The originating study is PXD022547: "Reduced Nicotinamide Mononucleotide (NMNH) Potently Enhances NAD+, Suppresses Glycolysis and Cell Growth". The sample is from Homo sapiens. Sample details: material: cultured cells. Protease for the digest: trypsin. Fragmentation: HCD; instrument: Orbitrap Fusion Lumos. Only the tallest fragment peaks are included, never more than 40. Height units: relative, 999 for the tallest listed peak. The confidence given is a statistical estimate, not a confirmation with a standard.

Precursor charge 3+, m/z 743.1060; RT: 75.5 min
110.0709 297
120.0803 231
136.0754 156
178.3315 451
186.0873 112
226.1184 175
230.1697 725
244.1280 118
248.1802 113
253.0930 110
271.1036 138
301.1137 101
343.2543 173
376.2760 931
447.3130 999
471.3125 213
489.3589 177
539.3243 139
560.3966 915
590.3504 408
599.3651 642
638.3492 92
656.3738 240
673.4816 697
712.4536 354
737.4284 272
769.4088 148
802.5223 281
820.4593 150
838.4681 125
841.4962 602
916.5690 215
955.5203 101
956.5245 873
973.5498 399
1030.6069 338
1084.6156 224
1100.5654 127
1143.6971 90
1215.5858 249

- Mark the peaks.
  376.2760,y1
447.3130,y2
560.3966,y3
673.4816,y4
802.5223,y5
916.5690,y6
1030.6069,y7
1143.6971,y8
1084.6156,b7
599.3651,b8²⁺
656.3738,b9²⁺
590.3504,b8-H2O²⁺
769.4088,b11-NH3²⁺
737.4284,precursor-NH3³⁺
230.1697,cleaved tag

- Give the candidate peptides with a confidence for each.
  LQQLEDK(+229.16)LNNELLAK(+229.16) 0.99

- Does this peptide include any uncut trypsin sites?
  1; cleavage was missed after K7.

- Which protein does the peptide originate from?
  Alpha-1-antiproteinase (SERPINA1, P34955, Bos taurus), residues 282 to 296.